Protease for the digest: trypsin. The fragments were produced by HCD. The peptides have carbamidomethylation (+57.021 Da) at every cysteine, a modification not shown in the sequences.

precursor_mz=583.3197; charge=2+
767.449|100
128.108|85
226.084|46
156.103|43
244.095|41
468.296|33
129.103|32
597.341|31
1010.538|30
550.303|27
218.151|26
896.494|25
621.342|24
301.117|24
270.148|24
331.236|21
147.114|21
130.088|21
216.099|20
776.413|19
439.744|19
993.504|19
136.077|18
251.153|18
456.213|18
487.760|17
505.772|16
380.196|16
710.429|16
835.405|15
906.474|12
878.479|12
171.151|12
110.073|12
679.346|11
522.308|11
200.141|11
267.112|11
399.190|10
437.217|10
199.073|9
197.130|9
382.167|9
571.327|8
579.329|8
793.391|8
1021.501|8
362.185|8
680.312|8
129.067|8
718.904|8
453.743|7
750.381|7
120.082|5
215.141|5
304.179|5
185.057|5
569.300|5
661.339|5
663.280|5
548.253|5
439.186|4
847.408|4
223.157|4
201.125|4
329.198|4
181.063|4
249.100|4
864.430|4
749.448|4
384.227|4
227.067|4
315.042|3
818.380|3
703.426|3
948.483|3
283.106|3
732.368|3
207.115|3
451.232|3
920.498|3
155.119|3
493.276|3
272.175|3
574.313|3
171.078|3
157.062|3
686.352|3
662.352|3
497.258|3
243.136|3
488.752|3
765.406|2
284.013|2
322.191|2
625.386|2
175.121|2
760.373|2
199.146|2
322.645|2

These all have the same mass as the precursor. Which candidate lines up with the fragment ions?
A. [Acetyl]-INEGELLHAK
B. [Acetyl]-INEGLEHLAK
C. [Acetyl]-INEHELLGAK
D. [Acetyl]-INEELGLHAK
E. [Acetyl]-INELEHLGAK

Answer: B
The number of matched b and y ions is 14 for A, 18 for B, 11 for C, 12 for D and 11 for E.

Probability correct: 0.99
Assigned peaks: 767.45 y7, 128.11 a1, 226.08 int NE-18, 156.10 b1, 244.10 int NE, 468.30 y4, 129.10 y1-18, 597.34 y5, 1010.54 y9, 218.15 y2, 896.49 y8, 301.12 int NEG, 270.15 b2, 331.24 y3, 147.11 y1, 130.09 y1-17, 216.10 int NE-28, 439.74 y8-18^2+, 993.50 y9-17, 251.15 int HL, 456.21 b4, 505.77 y9^2+, 380.20 int LEH, 710.43 y6, 835.41 b7, 878.48 y8-18, 110.07 immonium H, 200.14 y2-18, 267.11 int EH, 399.19 b3, 437.22 int GLEH, 382.17 b3-17, 579.33 y5-18, 362.19 int LEH-18, 215.14 int LE-28, 569.30 b5, 439.19 b4-17, 223.16 int HL-28, 201.13 y2-17, 249.10 int EH-18, 749.45 y7-18, 384.23 y7^2+, 818.38 b7-17, 948.48 b8, 283.11 int NEG-18, 451.23 int EHLA, 920.50 a8, 574.31 parent-18^2+, 497.26 y9-17^2+, 243.14 int LE, 322.19 int HLA